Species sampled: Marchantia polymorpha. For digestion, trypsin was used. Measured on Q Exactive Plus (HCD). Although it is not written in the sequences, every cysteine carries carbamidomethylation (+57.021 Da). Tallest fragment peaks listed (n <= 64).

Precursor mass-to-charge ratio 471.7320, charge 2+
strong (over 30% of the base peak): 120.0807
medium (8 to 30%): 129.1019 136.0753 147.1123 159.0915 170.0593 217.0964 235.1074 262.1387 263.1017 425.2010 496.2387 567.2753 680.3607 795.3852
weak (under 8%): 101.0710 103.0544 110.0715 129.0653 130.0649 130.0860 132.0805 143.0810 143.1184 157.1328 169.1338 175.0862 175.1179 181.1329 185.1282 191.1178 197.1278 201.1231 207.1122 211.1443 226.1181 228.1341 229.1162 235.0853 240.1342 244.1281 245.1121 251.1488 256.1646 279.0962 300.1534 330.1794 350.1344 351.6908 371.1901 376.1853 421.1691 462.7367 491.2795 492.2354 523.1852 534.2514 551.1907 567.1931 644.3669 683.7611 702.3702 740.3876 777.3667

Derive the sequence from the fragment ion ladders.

With a charge of 2+, the precursor at m/z 471.7320 amounts to 941.449 Da as a neutral molecule.

The y series is read from the C-terminus and starts from water plus a proton (19.018):
y1 147.1123: +128.0945 = K
y2 262.1387: +115.0264 = D
y3 425.2010: +163.0623 = Y
y4 496.2387: +71.0377 = A
y5 567.2753: +71.0366 = A
y6 680.3607: +113.0854 = L/I
y7 795.3852: +115.0245 = D
Remainder from the last y ion to MH+: 147.07 = F

b series, N-terminal residue first, counted from a proton (1.007):
b2 263.1017: +262.0944 = a gap consistent with D + F, or M + M
b3 376.1853: +113.0836 = L/I

FDLAAYDK is the matched peptide, and its calculated mass is 941.449 Da. The steps do not tell L from I, so the letters chosen there are not shown by the ladders.

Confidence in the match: 99%
Assigned peaks: F immonium at 120.0807; y6 at 680.3607; b2 at 263.1017; y5 at 567.2753; a2 at 235.1074; y2 at 262.1387; y7 at 795.3852; y4 at 496.2387; y3 at 425.2010; y1 at 147.1123; y1-H2O at 129.1019; Y immonium at 136.0753; y1-NH3 at 130.0860; int. DLA at 300.1534; int. LA at 185.1282; int. DLAA at 371.1901; int. LA-CO at 157.1328; int. LAA at 256.1646; y2-H2O at 244.1281; int. AAYD at 421.1691; b3 at 376.1853; int. AYD at 350.1344; int. DL-CO at 201.1231; int. YD at 279.0962; int. AA at 143.0810; int. DL at 229.1162; y2-NH3 at 245.1121